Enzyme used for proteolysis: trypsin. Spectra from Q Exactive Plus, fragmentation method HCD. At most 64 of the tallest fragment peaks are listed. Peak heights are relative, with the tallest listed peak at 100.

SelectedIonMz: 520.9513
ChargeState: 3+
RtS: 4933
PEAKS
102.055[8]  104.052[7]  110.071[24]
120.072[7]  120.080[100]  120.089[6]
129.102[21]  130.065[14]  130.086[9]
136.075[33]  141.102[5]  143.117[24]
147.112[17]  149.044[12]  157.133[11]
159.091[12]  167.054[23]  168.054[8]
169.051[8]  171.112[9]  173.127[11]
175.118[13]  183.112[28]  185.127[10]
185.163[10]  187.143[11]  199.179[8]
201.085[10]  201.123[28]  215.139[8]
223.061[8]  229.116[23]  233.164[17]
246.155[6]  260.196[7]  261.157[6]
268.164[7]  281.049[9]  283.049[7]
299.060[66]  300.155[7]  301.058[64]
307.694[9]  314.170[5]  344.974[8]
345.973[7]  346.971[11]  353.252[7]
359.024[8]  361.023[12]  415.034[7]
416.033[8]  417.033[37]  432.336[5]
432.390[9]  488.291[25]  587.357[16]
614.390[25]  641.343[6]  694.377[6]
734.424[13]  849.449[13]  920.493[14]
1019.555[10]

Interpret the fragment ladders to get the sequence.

The neutral mass of the precursor (m/z 520.9513, 3+) is 1559.832 Da.

Starting from water plus a proton (19.018), the y series reads from the C-terminus:
y1 175.118: +156.100 = R
y2 246.155: +71.037 = A
y 488.291: +242.136 = a gap (could be E + L/I, or K + N, in either order)
y 587.357: +99.066 = V
y 734.424: +147.067 = F
y 849.449: +115.025 = D
y 920.493: +71.044 = A
y 1019.555: +99.062 = V
MH+ minus the last y ion: 541.28 = an unassigned stretch

b series from the N-terminal end, starting value H+ (1.007):
b2 229.116: +228.109 = a gap (could be D + L/I, or E + V, or M + P, in either order)
b 641.343: +412.227 = an unassigned stretch

b 229.116 plus y 1019.555 differs from the neutral mass plus two protons by 313.18 = an unassigned stretch

Combined: [228.109][313.18]VADFV[242.136]AR. These steps give only the mass of each gap.

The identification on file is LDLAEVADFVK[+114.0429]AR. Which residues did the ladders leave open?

228.109 Da is LD, whose residues add up to 228.111.
313.18 Da is LAE, whose residues add up to 313.164.
242.136 Da is K[+114.0429], whose residues add up to 242.138.
Total: 1559.831 Da calculated, 1559.832 Da from the precursor.

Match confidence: 99%
Fragment annotation: {"102.055": "imm(E)", "120.080": "imm(F)", "175.118": "y1", "201.123": "a2", "229.116": "b2", "246.155": "y2", "300.155": "int(DLA)", "314.170": "int(LAE)", "488.291": "y3", "587.357": "y4", "641.343": "b6", "694.377": "b7-H2O", "734.424": "y5", "849.449": "y6", "920.493": "y7", "1019.555": "y8"}